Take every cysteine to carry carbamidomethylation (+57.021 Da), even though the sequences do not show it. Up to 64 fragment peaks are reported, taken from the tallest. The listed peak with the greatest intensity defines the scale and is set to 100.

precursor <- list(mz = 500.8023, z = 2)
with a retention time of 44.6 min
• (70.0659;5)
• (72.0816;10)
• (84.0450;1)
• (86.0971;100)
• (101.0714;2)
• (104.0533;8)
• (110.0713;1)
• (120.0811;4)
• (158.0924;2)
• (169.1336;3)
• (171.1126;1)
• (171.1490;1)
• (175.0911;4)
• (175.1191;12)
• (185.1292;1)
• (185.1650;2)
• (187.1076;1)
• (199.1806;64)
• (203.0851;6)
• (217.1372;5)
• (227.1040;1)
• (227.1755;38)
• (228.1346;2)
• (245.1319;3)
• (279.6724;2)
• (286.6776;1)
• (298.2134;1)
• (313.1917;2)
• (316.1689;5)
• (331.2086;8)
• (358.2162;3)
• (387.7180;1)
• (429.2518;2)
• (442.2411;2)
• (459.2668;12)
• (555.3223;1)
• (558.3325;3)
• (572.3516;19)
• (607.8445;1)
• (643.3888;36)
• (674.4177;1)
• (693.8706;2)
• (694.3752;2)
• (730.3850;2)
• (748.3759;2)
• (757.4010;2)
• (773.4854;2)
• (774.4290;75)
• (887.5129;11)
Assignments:
* 175.1191 = y1 +R
* 331.2086 = y3 +GV
* 459.2668 = y4 +Q
* 572.3516 = y5 +L
* 286.6776 = y5²⁺
* 643.3888 = y6 +A
* 774.4290 = y7 +M
* 387.7180 = y7²⁺
* 887.5129 = y8 +L
* 227.1755 = b2 +IL
* 358.2162 = b3 +M
* 429.2518 = b4 +A
* 158.0924 = y1-NH3
* 442.2411 = y4-NH3
* 555.3223 = y5-NH3
* 757.4010 = y7-NH3
* 199.1806 = a2
* 175.0911 = internal MA-CO
* 185.1292 = internal AL
* 203.0851 = internal MA
* 217.1372 = internal LM-CO
* 245.1319 = internal LM
* 316.1689 = internal LMA
* 72.0816 = imm V
* 84.0450 = imm Q-NH3
* 86.0971 = imm L/I
* 101.0714 = imm Q
* 104.0533 = imm M
Sequence: ILMALQGVR 0.99
Mods: none
Formula: C44H81N13O11S
Intensity explained: 91%
Cleavages seen: 7 of 8
Neutral mass: 999.590 Da
Order not shown by the fragments: G7-V8

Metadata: The origin of the sample is Frankia alni ACN14a. Conditions of this sample: strain: ACN14a. For digestion, trypsin was used. Analysis was carried out on Q Exactive.